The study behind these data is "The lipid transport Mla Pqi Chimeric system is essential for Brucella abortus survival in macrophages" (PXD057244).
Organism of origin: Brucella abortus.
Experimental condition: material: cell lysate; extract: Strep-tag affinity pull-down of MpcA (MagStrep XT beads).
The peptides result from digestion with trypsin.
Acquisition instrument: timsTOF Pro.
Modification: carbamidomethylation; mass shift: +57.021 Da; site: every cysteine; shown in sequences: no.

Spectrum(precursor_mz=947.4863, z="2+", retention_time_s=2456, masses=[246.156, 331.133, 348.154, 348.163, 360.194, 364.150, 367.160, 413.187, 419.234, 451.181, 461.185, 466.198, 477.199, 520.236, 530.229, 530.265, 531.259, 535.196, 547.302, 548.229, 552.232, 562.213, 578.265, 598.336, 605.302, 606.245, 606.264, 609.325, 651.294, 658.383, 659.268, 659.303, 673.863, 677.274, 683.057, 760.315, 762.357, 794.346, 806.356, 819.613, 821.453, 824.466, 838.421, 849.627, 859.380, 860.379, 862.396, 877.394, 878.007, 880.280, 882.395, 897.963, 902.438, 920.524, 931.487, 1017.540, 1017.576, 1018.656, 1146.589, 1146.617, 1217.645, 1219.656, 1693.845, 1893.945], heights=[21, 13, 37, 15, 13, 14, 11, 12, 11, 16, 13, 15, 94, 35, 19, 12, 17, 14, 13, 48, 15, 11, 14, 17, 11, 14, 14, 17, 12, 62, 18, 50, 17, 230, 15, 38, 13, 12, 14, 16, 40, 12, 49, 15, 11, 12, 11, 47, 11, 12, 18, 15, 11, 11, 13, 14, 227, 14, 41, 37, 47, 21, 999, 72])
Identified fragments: 246.156 -> y2 +AR, 658.383 -> y6, 821.453 -> y7 +Y, 920.524 -> y8 +V, 1017.576 -> y9 +P, 1146.617 -> y10 +E, 1217.645 -> y11 +A, 609.325 -> y11^2, 673.863 -> y12^2 +E, 1693.845 -> y15 +PSY, 877.394 -> b8, 838.421 -> y15-18^2, 530.265 -> b5-18, 659.303 -> b6-18, 859.380 -> b8-18, 348.154 -> int. PSY, 360.194 -> int. PVY, 364.150 -> int. YEA, 451.181 -> int. SYEA, 477.199 -> int. PSYE, 677.274 -> int. PSYEAE, 860.379 -> b8-18 isotope
Best candidate: TVPSYEAEPVYIDALAR - 99%
Chemical formula: C86H132N20O28 | Mass error: +3.2 ppm | Bond coverage: 9 of 16 | Taxon: Brucella abortus | Observed mass: 1892.958 Da | Residues the ladder does not order: T1-V2, P3-Y5, I12-L15, A16-R17